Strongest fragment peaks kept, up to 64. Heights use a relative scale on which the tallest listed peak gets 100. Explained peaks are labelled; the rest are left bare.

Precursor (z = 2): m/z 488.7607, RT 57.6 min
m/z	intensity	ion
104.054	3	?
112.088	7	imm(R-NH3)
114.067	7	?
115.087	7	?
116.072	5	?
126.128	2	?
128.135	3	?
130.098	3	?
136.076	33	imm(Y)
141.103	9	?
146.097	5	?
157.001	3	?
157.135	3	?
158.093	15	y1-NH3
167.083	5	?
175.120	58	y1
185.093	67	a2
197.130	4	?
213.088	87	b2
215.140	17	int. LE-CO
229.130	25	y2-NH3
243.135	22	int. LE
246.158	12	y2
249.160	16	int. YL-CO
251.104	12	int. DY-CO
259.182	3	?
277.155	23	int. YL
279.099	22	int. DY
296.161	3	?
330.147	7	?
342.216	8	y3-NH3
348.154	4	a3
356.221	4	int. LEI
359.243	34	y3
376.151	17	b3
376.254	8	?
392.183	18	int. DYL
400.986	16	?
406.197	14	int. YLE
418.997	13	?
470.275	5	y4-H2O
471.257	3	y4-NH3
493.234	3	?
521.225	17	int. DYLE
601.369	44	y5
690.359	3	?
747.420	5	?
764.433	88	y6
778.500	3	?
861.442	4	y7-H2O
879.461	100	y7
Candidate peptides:
  PDYLEIAR, 99%
Precursor mass error: +4.4 ppm | Intensity explained: 86% | Bonds covered: 6 of 7 | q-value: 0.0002 | Protein: Ubiquitin carboxyl-terminal hydrolase 5 (Usp5, P56399) | Location: 126-133 | Taxon: Mus musculus | Observed mass: 975.507 Da | Specificity: one end was not made by the enzyme | Residues the ladder does not order: L4-E5

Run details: The sample originates from Mus musculus. The proteins were cleaved with trypsin. Instrument of acquisition: Orbitrap Fusion Lumos.